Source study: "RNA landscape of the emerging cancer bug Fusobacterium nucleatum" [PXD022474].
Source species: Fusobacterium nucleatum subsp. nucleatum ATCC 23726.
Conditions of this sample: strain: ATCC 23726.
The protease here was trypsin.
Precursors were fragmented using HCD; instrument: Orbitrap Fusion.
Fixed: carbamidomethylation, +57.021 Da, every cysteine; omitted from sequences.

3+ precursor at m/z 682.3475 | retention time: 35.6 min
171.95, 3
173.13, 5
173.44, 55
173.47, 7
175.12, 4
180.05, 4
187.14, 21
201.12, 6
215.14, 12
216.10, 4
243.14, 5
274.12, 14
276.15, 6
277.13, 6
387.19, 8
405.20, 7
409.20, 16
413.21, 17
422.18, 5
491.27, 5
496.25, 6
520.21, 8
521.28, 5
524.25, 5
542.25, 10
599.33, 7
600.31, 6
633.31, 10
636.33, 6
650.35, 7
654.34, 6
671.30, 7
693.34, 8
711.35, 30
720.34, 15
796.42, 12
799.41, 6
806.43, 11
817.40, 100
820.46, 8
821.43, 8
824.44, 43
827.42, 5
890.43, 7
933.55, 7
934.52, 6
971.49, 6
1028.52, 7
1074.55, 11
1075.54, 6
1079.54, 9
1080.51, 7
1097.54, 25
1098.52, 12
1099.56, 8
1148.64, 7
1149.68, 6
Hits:
1. [+42.0106]-HPYTLGLFGSIPSLDEEK (75%)
Observed mass: 2044.021 Da
Fragment assignments:
173.13	int(SI-CO)
187.14	int(TL-CO)
201.12	int(SI)
215.14	int(TL)
276.15	y2
277.13	b2
387.19	y3-H2O
405.20	y3
409.20	y7^2
422.18	b3-H2O
520.21	y4
542.25	int(PSLDE)
633.31	y5
654.34	b12-H2O^2
693.34	b6-H2O
711.35	b6
720.34	y6
806.43	b7-H2O
817.40	y7
824.44	b7
971.49	b8
1028.52	b9
1074.55	y10
1097.54	b10-H2O